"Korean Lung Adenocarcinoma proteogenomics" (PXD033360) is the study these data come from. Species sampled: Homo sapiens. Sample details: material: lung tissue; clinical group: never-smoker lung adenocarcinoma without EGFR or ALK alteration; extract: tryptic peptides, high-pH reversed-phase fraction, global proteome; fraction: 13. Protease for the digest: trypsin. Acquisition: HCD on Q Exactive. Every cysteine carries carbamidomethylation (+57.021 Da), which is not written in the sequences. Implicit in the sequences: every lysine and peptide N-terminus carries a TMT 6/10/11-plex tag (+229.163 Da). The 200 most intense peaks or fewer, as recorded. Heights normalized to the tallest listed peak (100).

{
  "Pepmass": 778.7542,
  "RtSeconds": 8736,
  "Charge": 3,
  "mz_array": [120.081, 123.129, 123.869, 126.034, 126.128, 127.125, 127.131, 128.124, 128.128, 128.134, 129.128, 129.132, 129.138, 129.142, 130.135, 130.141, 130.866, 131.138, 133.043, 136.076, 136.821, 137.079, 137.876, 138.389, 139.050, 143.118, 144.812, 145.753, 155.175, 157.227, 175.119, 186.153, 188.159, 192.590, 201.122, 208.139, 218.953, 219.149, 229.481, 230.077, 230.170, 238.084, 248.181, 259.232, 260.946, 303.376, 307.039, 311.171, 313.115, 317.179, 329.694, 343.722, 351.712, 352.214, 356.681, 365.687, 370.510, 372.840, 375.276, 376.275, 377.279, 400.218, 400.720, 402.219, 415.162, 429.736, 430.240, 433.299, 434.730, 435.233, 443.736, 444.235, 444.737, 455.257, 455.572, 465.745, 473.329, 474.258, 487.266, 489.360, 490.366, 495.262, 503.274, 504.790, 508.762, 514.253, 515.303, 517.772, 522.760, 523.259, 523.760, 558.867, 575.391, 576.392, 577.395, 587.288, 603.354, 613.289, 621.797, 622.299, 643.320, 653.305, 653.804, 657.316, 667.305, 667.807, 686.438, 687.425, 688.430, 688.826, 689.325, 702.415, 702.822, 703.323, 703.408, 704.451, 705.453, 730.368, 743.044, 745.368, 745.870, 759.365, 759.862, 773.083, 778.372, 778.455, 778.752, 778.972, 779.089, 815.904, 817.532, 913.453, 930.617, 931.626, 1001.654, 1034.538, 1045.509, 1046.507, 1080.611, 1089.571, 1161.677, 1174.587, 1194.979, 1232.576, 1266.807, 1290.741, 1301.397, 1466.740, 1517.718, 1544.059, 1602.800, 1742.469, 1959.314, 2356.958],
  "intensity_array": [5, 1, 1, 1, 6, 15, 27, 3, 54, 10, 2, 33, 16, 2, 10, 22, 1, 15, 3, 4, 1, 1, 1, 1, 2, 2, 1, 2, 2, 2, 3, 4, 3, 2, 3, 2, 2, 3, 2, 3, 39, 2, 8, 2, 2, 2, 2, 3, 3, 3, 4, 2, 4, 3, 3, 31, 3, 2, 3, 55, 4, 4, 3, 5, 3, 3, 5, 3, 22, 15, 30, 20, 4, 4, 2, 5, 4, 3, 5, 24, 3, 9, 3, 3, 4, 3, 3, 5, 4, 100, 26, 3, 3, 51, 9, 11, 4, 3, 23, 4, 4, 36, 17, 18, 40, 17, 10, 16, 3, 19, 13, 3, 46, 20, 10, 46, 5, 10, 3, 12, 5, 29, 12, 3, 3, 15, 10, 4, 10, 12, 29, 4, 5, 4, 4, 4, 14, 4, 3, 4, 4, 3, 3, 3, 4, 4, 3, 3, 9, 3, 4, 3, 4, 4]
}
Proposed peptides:
- GN(+0.98)RGDSIDQCALIQSIK: 0.98
Mods: deamidation on N2; Elemental formula: C92[13C]8H170N26[15N]2O33S; Monoisotopic mass: 2333.2415 Da; Explained intensity: 65%; Bond coverage: 12 of 16; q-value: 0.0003; Protein: Collagen alpha-3(VI) chain (COL6A3, P12111); Position in protein: 2368-2384; Species: Homo sapiens; Order taken from the database: G1-N2, R3-D5, S6-I7
Fragment assignments: 126.128 (reporter) | 127.125 (reporter) | 127.131 (reporter) | 128.124 (reporter) | 128.128 (reporter) | 128.134 (reporter) | 129.128 (reporter) | 129.132 (reporter) | 129.138 (reporter) | 129.142 (reporter) | 130.135 (reporter) | 130.141 (reporter) | 131.138 (reporter) | 133.043 (Imm-C(cam)) | 201.122 (SI internal) | 230.170 (tag ion) | 343.722 (y4-H2O++) | 356.681 (b5-H2O++) | 365.687 (b5++) | 376.275 (y1) | 377.279 (y1 13C) | 402.219 (b2) | 465.745 (b7++) | 489.360 (y2) | 490.366 (y2 13C) | 514.253 (b8-H2O++) | 523.259 (b8++) | 523.760 (b8++ 13C) | 576.392 (y3) | 577.395 (y3 13C) | 587.288 (b9++) | 667.305 (b10++) | 667.807 (b10++ 13C) | 686.438 (y4-H2O) | 687.425 (y4-NH3) | 688.430 (y4-NH3 13C) | 702.822 (b11++) | 703.323 (b11++ 13C) | 704.451 (y4) | 705.453 (y4 13C) | 730.368 (b5) | 759.365 (b12++) | 759.862 (b12++ 13C) | 773.083 (precursor-NH3+++) | 778.752 (precursor+++) | 779.089 (precursor+++ 13C) | 815.904 (b13++) | 817.532 (y5) | 913.453 (b7-NH3) | 930.617 (y6) | 931.626 (y6 13C) | 1001.654 (y7) | 1045.509 (b8) | 1046.507 (b8 13C) | 1161.677 (y8) | 1517.718 (b12)